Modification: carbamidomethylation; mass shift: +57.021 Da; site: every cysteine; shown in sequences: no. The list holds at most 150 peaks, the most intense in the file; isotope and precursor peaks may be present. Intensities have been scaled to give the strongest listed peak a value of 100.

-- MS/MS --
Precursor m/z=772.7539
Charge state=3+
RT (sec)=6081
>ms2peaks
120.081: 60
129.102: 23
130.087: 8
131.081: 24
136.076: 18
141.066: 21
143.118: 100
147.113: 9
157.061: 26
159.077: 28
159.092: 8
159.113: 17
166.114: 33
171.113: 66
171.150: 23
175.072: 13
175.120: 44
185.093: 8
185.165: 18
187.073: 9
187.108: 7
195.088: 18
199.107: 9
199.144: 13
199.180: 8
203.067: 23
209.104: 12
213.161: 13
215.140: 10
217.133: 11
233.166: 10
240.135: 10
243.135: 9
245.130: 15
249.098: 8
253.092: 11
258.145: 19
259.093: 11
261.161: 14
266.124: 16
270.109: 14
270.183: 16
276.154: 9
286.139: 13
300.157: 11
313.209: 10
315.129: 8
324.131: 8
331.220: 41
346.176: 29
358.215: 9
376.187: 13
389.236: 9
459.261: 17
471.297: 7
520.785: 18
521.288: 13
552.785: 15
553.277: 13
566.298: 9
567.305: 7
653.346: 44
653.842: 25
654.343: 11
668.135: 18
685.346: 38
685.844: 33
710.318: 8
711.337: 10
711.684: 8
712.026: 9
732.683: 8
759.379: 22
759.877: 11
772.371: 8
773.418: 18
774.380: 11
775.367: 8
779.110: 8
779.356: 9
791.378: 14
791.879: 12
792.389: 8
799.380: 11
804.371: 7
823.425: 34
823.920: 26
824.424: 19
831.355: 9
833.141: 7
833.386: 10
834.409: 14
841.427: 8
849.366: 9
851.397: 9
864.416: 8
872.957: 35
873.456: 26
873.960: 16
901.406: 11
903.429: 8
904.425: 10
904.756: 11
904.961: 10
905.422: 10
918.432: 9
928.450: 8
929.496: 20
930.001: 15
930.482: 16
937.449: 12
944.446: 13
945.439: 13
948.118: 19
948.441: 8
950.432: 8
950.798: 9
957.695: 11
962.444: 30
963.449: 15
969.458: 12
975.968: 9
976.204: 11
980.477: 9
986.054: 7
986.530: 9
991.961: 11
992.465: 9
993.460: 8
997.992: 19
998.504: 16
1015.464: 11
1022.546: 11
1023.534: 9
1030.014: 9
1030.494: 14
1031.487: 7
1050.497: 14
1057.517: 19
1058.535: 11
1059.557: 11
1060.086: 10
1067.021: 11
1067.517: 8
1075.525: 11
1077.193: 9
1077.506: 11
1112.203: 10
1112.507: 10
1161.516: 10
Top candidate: TPFLLVGTQIDLRDDAATIEK (0.90)
Elemental formula: C103H170N26O34
Mass error: +1.1 ppm
Matched intensity: 22%
Cleavages seen: 9 of 20
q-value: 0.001
Measured neutral mass: 2315.240 Da
Order not fixed by the main ion series: T1-P2, G7-D11, L12-T18
Fragment assignments: 120.081 immonium F, 129.102 y1-H2O, 130.087 y1-NH3, 147.113 y1, 171.113 a2, 199.107 b2, 258.145 y2-H2O, 276.154 y2, 346.176 b3, 389.236 y3, 459.261 b4, 566.298 y10++, 823.425 y15++, 823.920 y15++ isotope, 824.424 y15++ 2nd isotope, 872.957 y16++, 873.456 y16++ isotope, 873.960 y16++ 2nd isotope, 904.961 b17-H2O++, 929.496 y17++, 930.001 y17++ isotope, 986.054 y18++, 1059.557 y19++

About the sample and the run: The peptides result from digestion with trypsin. Recorded on Q Exactive HF.